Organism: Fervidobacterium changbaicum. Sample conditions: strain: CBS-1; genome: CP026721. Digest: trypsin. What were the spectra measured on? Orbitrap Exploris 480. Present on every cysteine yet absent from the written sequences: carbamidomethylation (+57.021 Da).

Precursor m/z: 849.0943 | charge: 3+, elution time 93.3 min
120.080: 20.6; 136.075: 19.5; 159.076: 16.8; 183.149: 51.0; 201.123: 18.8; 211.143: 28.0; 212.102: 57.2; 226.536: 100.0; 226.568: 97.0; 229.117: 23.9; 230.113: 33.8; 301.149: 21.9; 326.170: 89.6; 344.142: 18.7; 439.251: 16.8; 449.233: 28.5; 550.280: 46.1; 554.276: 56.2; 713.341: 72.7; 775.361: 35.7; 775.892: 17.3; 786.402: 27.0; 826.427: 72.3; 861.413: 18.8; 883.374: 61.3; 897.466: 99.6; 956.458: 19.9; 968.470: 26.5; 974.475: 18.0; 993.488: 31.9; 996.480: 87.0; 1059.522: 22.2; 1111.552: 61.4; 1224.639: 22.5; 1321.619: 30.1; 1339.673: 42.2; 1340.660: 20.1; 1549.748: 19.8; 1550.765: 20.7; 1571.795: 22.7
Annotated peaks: no assignments
Possible identities: no reliable match